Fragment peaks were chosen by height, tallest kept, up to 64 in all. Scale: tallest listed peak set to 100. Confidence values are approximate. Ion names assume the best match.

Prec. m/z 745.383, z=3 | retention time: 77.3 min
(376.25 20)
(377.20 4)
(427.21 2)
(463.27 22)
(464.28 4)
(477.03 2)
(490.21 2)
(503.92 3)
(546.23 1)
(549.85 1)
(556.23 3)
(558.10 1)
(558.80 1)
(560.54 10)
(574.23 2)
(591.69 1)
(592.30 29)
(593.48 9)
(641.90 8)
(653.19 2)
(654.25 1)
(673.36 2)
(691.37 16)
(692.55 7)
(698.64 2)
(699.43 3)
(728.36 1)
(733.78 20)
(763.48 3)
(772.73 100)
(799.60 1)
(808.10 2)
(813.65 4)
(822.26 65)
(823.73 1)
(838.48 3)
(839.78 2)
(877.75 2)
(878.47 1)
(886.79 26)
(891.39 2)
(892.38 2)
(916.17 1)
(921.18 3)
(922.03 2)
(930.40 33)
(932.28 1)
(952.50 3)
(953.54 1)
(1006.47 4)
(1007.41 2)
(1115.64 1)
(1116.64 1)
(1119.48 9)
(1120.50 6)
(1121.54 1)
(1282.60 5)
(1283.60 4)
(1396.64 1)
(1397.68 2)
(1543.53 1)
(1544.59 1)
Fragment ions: 376.25 -> y1 +K(tmt), 463.27 -> y2 +S, 592.30 -> y3 +E, 691.37 -> y4 +V, 838.48 -> y5 +F, 952.50 -> y6 +N, 1006.47 -> b6, 1119.48 -> b7 +I, 560.54 -> b7^2, 1282.60 -> b8 +Y, 641.90 -> b8^2, 1396.64 -> b9 +N, 772.73 -> b10^2 +F, 822.26 -> b11^2 +V, 886.79 -> b12^2 +E, 930.40 -> b13^2 +S, 574.23 -> y3-18, 377.20 -> y1+i, 464.28 -> y2+i, 593.48 -> y3+i, 692.55 -> y4+i, 953.54 -> y6+i, 1007.41 -> b6+i, 1120.50 -> b7+i, 1283.60 -> b8+i
Sequence: (tmt)-EQEFQDIYNFVESK(tmt) 0.99
Mods: a TMT 6/10/11-plex tag on the N-terminus and a TMT 6/10/11-plex tag on K14
Elemental formula: C96[13C]8H154N20[15N]2O32
Calculated mass: 2233.1309 Da
Backbone bonds with an ion: 8 of 13
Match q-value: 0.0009
Protein match: Origin recognition complex subunit 1 (ORC1, Q13415)
Location: 508-521
Organism: Homo sapiens
Observed mass: 2233.127 Da

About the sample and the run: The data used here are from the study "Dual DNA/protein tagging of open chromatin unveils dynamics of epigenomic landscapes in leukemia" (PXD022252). Sample species: Homo sapiens. Recorded for this sample: material: nuclear lysate; extract: streptavidin enrichment of biotin-tagged chromatin proteins. Proteins were proteolysed with trypsin. Fragmentation: CID; instrument: LTQ Orbitrap. Expect fragment mass errors of up to 0.5 m/z.